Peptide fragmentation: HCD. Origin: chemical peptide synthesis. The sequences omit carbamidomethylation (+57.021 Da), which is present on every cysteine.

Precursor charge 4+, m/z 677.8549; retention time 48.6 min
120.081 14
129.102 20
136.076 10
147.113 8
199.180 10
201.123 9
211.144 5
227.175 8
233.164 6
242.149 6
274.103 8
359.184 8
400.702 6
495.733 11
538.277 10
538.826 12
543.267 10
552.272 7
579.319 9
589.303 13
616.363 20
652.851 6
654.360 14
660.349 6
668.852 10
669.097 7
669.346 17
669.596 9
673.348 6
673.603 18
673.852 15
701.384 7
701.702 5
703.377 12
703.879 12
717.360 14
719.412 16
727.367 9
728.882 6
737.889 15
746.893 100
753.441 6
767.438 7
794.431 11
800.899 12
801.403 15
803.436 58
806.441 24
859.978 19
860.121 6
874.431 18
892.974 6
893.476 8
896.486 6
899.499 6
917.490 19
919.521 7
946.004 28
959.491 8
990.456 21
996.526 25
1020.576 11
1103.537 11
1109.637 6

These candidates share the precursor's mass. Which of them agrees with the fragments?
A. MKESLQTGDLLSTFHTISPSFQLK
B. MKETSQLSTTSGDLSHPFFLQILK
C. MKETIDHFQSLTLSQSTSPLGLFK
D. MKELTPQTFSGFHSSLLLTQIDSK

A, i.e. MKESLQTGDLLSTFHTISPSFQLK. Compare the matched b and y ions: 21 for A, 2 for B, 1 for C and 2 for D.

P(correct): 99%
Peaks accounted for:
120.08 → immonium F
129.10 → y1-H2O
147.11 → y1
199.18 → LL-CO internal
201.12 → SL internal
227.18 → LL internal
242.15 → LQ internal
274.10 → TGD internal
359.18 → b6++
400.70 → b7-H2O++
495.73 → b9++
543.27 → b10-H2O++
552.27 → b10++
579.32 → y10++
589.30 → b5
652.85 → y11++
673.35 → parent-H2O++++
673.60 → parent-NH3++++
673.85 → parent-NH3++++ isotope
703.38 → y12++
703.88 → y12++ isotope
717.36 → b6
719.41 → y6
737.89 → y13-H2O++
746.89 → y13++
794.43 → y14-H2O++
803.44 → y14++
806.44 → y7
859.98 → y15++
917.49 → y16++
919.52 → y8
946.00 → y17++
990.46 → b9
996.53 → y18++
1020.58 → y9
1103.54 → b10